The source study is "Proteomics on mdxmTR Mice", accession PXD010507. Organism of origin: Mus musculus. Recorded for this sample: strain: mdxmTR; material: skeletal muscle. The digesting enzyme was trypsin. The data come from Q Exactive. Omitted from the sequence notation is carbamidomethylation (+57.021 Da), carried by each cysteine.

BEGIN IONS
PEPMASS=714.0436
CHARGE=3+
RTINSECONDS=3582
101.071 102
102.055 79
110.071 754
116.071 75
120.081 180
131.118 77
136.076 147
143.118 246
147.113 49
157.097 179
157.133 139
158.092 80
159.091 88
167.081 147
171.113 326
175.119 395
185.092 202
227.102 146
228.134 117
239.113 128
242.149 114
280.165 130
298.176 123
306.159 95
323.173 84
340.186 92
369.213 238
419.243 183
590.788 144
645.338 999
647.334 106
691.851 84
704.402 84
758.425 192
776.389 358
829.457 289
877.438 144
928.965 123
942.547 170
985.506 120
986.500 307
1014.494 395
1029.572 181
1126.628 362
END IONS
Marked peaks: 101.071 imm Q; 102.055 imm E; 110.071 imm H; 143.118 a2; 157.097 PS-CO internal; 158.092 y1-NH3; 167.081 PS-H2O internal; 171.113 b2; 175.119 y1; 185.092 PS internal; 227.102 PE internal; 228.134 LN internal; 239.113 TH internal; 242.149 IQ internal; 280.165 PSL-H2O internal; 298.176 PSL internal; 306.159 y2; 323.173 y5^2; 340.186 IPE internal; 369.213 PSLA internal; 419.243 y3; 590.788 b11-H2O^2; 645.338 y5; 647.334 b12-H2O^2; 691.851 b13^2; 758.425 y6; 776.389 b7; 829.457 y7; 877.438 b8; 928.965 y16^2; 942.547 y8; 985.506 y17^2; 986.500 a9; 1014.494 b9; 1029.572 y9; 1126.628 y10
Interpretation: VAIQLNDTHPSLAIPELMR, carrying a sodium ion in place of a proton (+21.982 Da) at an undetermined site (probable, 90%)
Measured neutral mass: 2139.109 Da